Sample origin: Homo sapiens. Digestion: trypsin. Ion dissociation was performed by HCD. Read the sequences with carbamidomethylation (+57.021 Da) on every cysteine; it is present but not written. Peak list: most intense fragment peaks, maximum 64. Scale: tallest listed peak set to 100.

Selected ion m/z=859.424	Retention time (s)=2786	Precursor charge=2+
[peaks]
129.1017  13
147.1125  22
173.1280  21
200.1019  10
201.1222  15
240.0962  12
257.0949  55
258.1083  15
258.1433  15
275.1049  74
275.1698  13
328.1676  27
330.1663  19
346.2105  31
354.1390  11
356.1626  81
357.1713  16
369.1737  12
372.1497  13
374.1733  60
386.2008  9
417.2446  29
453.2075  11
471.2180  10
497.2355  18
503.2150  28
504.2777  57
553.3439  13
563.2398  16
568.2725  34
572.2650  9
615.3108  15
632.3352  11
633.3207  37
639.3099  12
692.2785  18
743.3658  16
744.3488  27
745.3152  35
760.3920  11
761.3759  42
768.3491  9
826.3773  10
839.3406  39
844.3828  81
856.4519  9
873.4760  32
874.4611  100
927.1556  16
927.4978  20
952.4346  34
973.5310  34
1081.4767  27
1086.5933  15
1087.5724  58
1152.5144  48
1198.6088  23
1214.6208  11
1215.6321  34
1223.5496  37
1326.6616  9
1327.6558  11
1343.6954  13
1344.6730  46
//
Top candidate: (+43.01)-MTVEQNVLQQSAAQK
Probability correct: 85%
Not ruled out: (+43.01)-MTVQENVLQQSAAQK 5%
These differ by one swap of neighbours.
Monoisotopic mass: 1716.8465 Da
Backbone bonds with an ion: 10 of 14
Taxon: Homo sapiens
Observed mass: 1716.833 Da
Residues whose order the peaks leave open: M1-V3, E4-Q5, N6-V7
Identified fragments, taking the likeliest candidate: 504.2777 (y5); 873.4760 (y8); 346.2105 (y3); 417.2446 (y4); 147.1125 (y1); 743.3658 (y7-NH3); 1086.5933 (y10); 258.1433 (y2-NH3); 615.3108 (y6-NH3); 275.1698 (y2); 1343.6954 (y12); 129.1017 (y1-H2O); 632.3352 (y6); 1327.6558 (y12-NH3 iso1); 760.3920 (y7); 1326.6616 (y12-NH3); 856.4519 (y8-NH3)